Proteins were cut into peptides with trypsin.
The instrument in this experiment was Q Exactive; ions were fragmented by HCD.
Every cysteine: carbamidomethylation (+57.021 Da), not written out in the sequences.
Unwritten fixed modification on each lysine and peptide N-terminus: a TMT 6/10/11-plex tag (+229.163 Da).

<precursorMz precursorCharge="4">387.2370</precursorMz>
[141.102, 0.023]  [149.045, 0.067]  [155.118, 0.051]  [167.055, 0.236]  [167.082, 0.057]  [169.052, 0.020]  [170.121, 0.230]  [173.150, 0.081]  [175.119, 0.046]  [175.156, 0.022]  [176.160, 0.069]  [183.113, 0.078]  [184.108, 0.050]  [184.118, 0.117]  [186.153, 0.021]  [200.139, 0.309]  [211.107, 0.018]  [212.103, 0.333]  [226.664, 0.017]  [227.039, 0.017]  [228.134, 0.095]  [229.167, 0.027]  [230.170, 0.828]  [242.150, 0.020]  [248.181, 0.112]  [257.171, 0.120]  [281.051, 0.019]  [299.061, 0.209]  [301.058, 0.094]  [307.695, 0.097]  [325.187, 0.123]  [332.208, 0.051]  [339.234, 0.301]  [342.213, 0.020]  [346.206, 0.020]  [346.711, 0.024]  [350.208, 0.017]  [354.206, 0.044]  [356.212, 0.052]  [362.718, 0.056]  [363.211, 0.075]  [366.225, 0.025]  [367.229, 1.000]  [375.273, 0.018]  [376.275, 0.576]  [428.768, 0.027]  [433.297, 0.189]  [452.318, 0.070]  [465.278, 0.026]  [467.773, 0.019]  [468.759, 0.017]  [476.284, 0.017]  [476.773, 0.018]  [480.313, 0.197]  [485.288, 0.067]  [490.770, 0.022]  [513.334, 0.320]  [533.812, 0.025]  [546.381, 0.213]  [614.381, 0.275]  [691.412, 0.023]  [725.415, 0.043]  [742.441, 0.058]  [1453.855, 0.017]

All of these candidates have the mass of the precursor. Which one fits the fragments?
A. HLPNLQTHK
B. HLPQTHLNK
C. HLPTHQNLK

Pick A, HLPNLQTHK. b and y ions with a match: 14 for A, 7 for B and 7 for C.

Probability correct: 99%
Labelled peaks: b1 367.229, cleaved tag 230.170, y1 376.275, PN internal 212.103, y2 513.334, NL-CO internal 200.139, a1 339.234, y3 614.381, b2 480.313, LPN internal 325.187, y2 2+ 257.171, b1 2+ 184.118, y3 2+ 307.695, NL internal 228.134, y4-NH3 2+ 363.211, a2 452.318, y6 2+ 485.288, y4 742.441, y4-H2O 2+ 362.718, y7 3+ 356.212, PN-CO internal 184.108, y4-NH3 725.415, y7 2+ 533.812, b4 691.412, LQ internal 242.150, b4 2+ 346.206, y6-NH3 2+ 476.773, y6-H2O 2+ 476.284